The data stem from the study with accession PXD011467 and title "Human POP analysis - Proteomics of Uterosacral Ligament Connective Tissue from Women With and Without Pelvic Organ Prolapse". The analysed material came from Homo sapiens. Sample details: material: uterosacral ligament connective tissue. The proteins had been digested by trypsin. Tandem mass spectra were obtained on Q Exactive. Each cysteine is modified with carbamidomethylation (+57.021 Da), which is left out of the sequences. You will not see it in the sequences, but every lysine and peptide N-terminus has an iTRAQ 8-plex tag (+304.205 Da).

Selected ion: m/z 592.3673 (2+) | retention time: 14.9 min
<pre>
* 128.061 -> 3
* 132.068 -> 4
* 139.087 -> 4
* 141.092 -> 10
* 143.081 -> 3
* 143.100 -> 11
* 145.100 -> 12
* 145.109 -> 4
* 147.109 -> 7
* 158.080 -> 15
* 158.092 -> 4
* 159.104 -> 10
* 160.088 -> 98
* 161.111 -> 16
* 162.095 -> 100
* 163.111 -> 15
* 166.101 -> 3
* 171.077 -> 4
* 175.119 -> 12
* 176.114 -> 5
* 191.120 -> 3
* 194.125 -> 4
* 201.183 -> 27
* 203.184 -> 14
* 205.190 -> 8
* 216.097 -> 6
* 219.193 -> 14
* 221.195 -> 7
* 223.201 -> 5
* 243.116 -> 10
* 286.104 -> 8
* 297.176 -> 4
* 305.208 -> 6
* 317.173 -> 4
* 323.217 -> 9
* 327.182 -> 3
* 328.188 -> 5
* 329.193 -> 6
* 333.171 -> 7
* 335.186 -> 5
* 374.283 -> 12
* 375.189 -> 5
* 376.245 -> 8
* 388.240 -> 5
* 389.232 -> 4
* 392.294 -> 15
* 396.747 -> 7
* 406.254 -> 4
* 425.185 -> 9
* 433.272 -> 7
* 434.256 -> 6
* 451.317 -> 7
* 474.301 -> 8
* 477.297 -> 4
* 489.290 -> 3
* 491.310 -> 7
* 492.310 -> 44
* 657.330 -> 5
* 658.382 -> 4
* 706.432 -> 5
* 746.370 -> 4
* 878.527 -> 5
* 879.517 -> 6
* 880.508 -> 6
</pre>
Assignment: AGATAGK
Conf.: 0.85
Other candidates: something unlisted (confidence 0.15)
Elemental formula: C37[13C]14H90N14[15N]2O15; Calculated mass: 1182.7182 Da; Error: +1.6 ppm; Share of listed intensity explained: 5%; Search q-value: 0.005; Measured neutral mass: 1182.720 Da; Stretches of unproven order: A3-G6
Identified fragments:
376.245: b1
433.272: b2
451.317: y1
491.310: y2-NH3
658.382: b5-H2O